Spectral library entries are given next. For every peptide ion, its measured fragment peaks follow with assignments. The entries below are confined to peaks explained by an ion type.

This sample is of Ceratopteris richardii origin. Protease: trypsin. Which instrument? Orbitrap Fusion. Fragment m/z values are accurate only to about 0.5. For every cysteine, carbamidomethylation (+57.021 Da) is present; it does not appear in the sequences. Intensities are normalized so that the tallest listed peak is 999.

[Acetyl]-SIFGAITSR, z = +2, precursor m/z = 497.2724
[262.2, 526] <y2>
[362.2, 112] <a3>
[363.2, 800] <y3>
[364.1, 122] <y3 M+1>
[390.1, 524] <b3>
[391.2, 82] <b3 M+1>
[432.8, 140] <y8^2+>
[447.1, 229] <b4>
[459.3, 110] <y4-NH3>
[476.3, 714] <y4>
[477.2, 188] <y4 M+1>
[488.1, 999] <parent-H2O^2+>
[518.3, 335] <b5>
[519.2, 91] <b5 M+1>
[547.4, 158] <y5>
[604.3, 954] <y6>
[605.3, 212] <y6 M+1>
[631.4, 956] <b6>
[632.4, 242] <b6 M+1>
[732.4, 661] <b7>
[751.5, 415] <y7>
[752.5, 232] <y7 M+1>
[801.4, 168] <b8-H2O>
[819.5, 266] <b8>
Est. probability: 0.99

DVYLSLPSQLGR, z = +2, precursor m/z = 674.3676
[345.3, 29] <y3>
[378.2, 140] <b3>
[463.3, 26] <a4>
[491.2, 124] <b4>
[560.3, 368] <y5>
[567.5, 182] <y10^2+>
[578.3, 109] <b5>
[579.3, 34] <b5 M+1>
[657.4, 999] <y6>
[658.4, 272] <y6 M+1>
[665.8, 658] <parent-H2O^2+>
[691.4, 133] <b6>
[692.3, 47] <b6 M+1>
[770.4, 204] <y7>
[771.3, 72] <y7 M+1>
[857.5, 325] <y8>
[858.5, 166] <y8 M+1>
[875.4, 140] <b8>
[970.6, 98] <y9>
[971.6, 35] <y9 M+1>
[1133.7, 29] <y10>
Est. probability: 0.99